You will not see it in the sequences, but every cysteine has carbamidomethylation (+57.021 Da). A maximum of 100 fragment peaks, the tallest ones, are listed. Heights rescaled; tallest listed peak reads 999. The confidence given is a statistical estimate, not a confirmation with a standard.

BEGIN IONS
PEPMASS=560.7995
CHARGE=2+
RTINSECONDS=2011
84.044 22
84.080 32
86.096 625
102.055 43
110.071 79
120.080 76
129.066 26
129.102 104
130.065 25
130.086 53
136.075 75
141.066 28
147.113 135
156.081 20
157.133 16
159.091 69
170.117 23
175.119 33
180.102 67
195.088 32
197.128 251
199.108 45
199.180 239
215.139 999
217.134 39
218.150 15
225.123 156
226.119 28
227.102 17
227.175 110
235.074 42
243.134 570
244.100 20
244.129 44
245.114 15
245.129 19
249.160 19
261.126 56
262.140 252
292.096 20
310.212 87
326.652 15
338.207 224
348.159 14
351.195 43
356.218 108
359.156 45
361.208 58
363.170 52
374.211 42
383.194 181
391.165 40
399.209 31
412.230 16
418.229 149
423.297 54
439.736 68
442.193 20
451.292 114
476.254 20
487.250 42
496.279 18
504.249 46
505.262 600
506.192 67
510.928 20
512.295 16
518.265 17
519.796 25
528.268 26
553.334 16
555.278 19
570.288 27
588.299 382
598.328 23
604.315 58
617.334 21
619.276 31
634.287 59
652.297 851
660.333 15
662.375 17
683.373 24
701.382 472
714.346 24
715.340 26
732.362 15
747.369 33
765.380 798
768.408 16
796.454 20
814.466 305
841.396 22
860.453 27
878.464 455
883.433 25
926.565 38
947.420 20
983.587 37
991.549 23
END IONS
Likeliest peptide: ELLLM[Oxidation]SGVDK, probability 99%
Mass error: -0.1 ppm
Explained intensity: 81%
Backbone bonds with an ion: 9 of 9
Order not shown by the fragments: none
Explained peaks: 84.044 -> E-H2O immonium | 84.080 -> K-NH3 immonium | 86.096 -> L/I immonium | 102.055 -> a1 | 129.102 -> y1-H2O | 130.086 -> y1-NH3 | 147.113 -> y1 | 199.180 -> internal LL-CO | 215.139 -> a2 | 225.123 -> b2-H2O | 227.175 -> internal LL | 235.074 -> internal M[Oxidation]S | 243.134 -> b2 | 244.129 -> y2-H2O | 245.114 -> y2-NH3 | 261.126 -> internal LM[Oxidation] | 262.140 -> y2 | 292.096 -> internal M[Oxidation]SG | 326.652 -> y6²⁺ | 338.207 -> b3-H2O | 348.159 -> internal LM[Oxidation]S | 351.195 -> y7-CH4SO²⁺ | 356.218 -> b3 | 359.156 -> internal SGVD | 361.208 -> y3 | 374.211 -> internal LLM[Oxidation] | 383.194 -> y7²⁺ | 391.165 -> internal M[Oxidation]SGV | 418.229 -> y4 | 439.736 -> y8²⁺ | 451.292 -> b4-H2O | 487.250 -> y5-H2O | 496.279 -> y9²⁺ | 505.262 -> y5 | 588.299 -> y6-CH4SO | 598.328 -> b5-H2O | 634.287 -> y6-H2O | 652.297 -> y6 | 701.382 -> y7-CH4SO | 747.369 -> y7-H2O | 765.380 -> y7 | 814.466 -> y8-CH4SO | 860.453 -> y8-H2O | 878.464 -> y8 | 991.549 -> y9

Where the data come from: Sample from Prevotella intermedia ATCC 25611 = DSM 20706. Sample conditions: strain: ATCC 25611; medium: brain-heart infusion and tryptic soy broth with hemin, vitamin K and cysteine; time: 24 h growth. Cleaved with trypsin. MS instrument: Orbitrap Fusion Lumos.